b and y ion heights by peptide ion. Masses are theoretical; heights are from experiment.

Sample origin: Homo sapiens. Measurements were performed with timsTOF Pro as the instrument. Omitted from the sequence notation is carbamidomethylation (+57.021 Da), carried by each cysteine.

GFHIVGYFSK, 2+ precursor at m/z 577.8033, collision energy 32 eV
700.3665(999) y6
342.1561(918) b3
601.2980(871) y5
813.4505(651) y7
544.2766(569) y4
611.3300(569) b6
554.3085(511) b5
774.3933(511) b7
455.2401(302) b4
381.2133(139) y3
950.5094(139) y8
921.4617(128) b8

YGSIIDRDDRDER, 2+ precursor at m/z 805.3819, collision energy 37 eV
805.4203(999) b7
805.3435(920) y6
575.2896(590) y4
304.1616(519) y2
649.3192(503) b6
920.4472(503) b8
419.1885(354) y3
1306.6022(354) b11
690.3165(189) y5
1035.4741(189) b9
961.4446(165) y7

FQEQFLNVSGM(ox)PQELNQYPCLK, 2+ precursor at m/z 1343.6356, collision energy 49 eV
517.2803(999) y4
1006.4993(680) b8
680.3436(479) y5
808.4022(462) y6
1150.5527(403) b10
276.1343(369) b2
922.4451(369) y7
1093.5312(344) b9
1035.5292(327) y8
1536.7185(327) y12
405.1768(235) b3
793.3879(235) b6
1389.6831(235) y11
1297.5881(210) b11
533.2354(84) b4
680.3038(84) b5

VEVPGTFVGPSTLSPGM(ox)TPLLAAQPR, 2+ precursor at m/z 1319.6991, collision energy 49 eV
730.3770(999) b7
542.3045(936) y5
829.4454(915) b8
400.2303(873) y3
272.1717(757) y2
583.3086(652) b6
1171.5994(652) b12
886.4669(631) b9
966.5731(620) y9
1113.6085(610) y10
471.2674(589) y4
655.3886(547) y6
1371.7155(536) b14
1070.5516(442) b11
865.5254(410) y8
1267.6827(389) y12
1284.6835(221) b13
1354.7147(137) y13

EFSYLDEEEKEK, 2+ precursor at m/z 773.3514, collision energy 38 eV
364.1503(999) b3
791.3781(737) y6
906.4051(669) y7
277.1183(543) b2
527.2136(480) b4
1270.5474(441) b10
404.2504(427) y3
1019.4891(422) y8
662.3356(373) y5
755.3246(315) b6
276.1554(301) y2
1182.5525(281) y9
1269.5845(233) y10
640.2977(228) b5
1399.5900(179) b11
533.2930(170) y4
1013.4099(121) b8
1142.4524(121) b9

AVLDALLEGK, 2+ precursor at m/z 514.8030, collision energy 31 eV
745.4091(999) y7
630.3821(812) y6
858.4931(690) y8
333.1768(567) y3
446.2609(517) y4
559.3450(405) y5
284.1969(182) b3
399.2238(115) b4
470.2609(92) b5
583.3450(72) b6
957.5615(68) y9
204.1343(49) y2

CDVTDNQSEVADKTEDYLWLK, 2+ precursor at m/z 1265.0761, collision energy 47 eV
705.2509(999) b6
591.2079(871) b5
1334.5165(785) b12
722.4236(757) y5
260.1969(699) y2
559.3602(671) y4
476.1810(599) b4
1310.6627(485) y10
446.2762(414) y3
1067.5408(385) y8
375.1333(328) b3

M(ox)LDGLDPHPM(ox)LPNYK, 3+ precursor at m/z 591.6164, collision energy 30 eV
556.7815(999) y9²⁺
699.3477(496) y12²⁺
521.2719(456) y4
756.8612(420) y13²⁺
614.2950(408) y10²⁺
878.4440(368) y7
546.2592(328) b5
391.1993(324) y6²⁺
310.1761(312) y2
433.1751(308) b4
661.2861(288) b6
508.2551(284) y8²⁺
634.3559(268) y5
448.2025(252) b8²⁺
1015.5030(252) y8
758.3389(248) b7
732.3365(228) b13²⁺
813.4033(220) y14²⁺
895.3978(216) b8
261.1267(212) b2
439.7257(212) y7²⁺
670.8370(212) y11²⁺
1227.5826(208) y10
1112.5558(200) y9
675.3151(180) b12²⁺
376.1537(156) b3
781.3913(132) y6
424.2191(108) y3
1252.5701(92) b11
992.4506(40) b9

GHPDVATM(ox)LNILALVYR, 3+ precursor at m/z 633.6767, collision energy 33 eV
583.2872(999) b11²⁺
678.3206(934) b7
825.3560(695) b8
506.2358(597) b5
961.5829(576) y8
407.1674(565) b4
550.3348(510) y4
577.2729(510) b6
621.3719(510) y5
338.1823(478) y2
852.9713(456) y15²⁺
734.4559(413) y6
847.5400(119) y7
938.4400(109) b9

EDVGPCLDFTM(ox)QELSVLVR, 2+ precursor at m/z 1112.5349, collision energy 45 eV
1453.7356(999) y12
943.5571(866) y8
573.3719(773) y5
387.2714(599) y3
486.3398(559) y4
686.4559(546) y6
886.3611(426) b8
1566.8196(200) y13

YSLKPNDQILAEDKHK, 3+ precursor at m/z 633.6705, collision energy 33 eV
727.3734(999) y6
412.2667(482) y3
409.7058(448) b7²⁺
586.8192(443) b10²⁺
840.4574(439) y7
284.1717(434) y2
251.1026(400) b2
473.7351(390) b8²⁺
656.3362(385) y5
264.1505(380) y4²⁺
420.7323(361) y7²⁺
768.4125(351) y13²⁺
953.5414(327) y8
527.2936(317) y4
703.3774(317) b6
824.9545(307) y14²⁺
492.2816(268) b4
686.8590(268) b12²⁺
946.4629(268) b8
477.2744(263) y8²⁺
364.1903(249) y6²⁺
868.4705(214) y15²⁺
818.4043(205) b7
704.3650(190) y12²⁺
530.2771(185) b9²⁺
364.1867(146) b3
655.8386(136) y11²⁺
1059.5470(127) b9
876.9494(117) b15²⁺
1407.7227(63) y12

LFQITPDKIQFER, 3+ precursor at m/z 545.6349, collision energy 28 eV
579.2885(999) y4
516.7773(503) y8²⁺
451.2299(343) y3
1032.5472(333) y8
226.1186(323) y3²⁺
761.4066(306) y12²⁺
623.8431(280) y10²⁺
692.3726(280) y5
389.2183(276) b3
261.1598(246) b2
468.2509(246) y7²⁺
666.3715(246) b11²⁺
820.4676(200) y6
935.4945(186) y7
410.7374(183) y6²⁺
567.3011(180) y9²⁺
304.1616(173) y2
1133.5950(170) y9
603.3501(156) b5
687.8724(97) y11²⁺

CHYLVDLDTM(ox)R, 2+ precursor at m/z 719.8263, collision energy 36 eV
298.0968(999) b2
1141.5558(641) y9
461.1602(504) b3
865.4084(495) y7
574.2442(440) b4
766.3400(422) y6
978.4924(394) y8
423.2020(339) y3
673.3126(330) b5
651.3130(238) y5
788.3396(211) b6
1016.4506(202) b8